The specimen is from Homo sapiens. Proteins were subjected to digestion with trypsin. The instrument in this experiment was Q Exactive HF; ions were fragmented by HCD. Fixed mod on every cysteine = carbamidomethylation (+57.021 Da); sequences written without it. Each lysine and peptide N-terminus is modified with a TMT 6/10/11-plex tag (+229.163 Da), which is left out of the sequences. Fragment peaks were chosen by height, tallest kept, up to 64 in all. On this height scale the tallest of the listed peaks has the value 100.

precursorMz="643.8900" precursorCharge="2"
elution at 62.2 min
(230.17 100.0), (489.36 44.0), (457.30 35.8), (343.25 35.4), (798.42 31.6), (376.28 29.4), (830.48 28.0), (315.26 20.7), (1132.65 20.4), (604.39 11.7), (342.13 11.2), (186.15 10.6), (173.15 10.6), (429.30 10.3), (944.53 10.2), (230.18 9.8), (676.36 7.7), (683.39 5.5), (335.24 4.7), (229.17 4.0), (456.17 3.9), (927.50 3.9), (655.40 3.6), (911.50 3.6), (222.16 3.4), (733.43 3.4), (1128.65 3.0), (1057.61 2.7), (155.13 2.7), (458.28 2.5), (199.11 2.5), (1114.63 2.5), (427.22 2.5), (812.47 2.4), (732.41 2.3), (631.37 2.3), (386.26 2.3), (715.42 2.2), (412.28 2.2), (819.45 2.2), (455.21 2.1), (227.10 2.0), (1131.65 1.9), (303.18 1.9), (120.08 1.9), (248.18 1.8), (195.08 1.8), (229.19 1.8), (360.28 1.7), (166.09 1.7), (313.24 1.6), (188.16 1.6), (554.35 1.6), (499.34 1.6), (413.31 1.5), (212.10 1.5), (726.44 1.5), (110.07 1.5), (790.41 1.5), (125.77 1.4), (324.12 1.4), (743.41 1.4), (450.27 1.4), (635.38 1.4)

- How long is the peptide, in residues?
  Its length is 7 residues.

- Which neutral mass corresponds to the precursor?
  1285.765 Da, found by subtracting 1.00728 from the m/z and multiplying the difference by 2.

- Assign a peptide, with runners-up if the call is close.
  LNPEDIK
ID confidence: 0.99
Alternative assignments: none

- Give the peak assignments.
  376.28 y1; 489.36 y2; 604.39 y3; 733.43 y4; 830.48 y5; 944.53 y6; 343.25 b1; 457.30 b2; 554.35 b3; 683.39 b4; 798.42 b5; 911.50 b6; 715.42 y4-18; 812.47 y5-18; 927.50 y6-17; 315.26 a1; 429.30 a2; 655.40 a4; 635.38 p-17^2+; 199.11 internal PE-28; 212.10 internal NP; 227.10 internal PE; 324.12 internal PED-18; 342.13 internal PED; 455.21 internal PEDI; 456.17 internal NPED; 230.17 whole tag

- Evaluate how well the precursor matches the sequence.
  A theoretical m/z of 643.8896 puts the error at +0.5 ppm.

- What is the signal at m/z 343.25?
  Assignment for m/z 343.25: b1, i.e. the first residue (L), charge 1+.

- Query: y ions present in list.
  y1, y2, y3, y4, y5 and y6.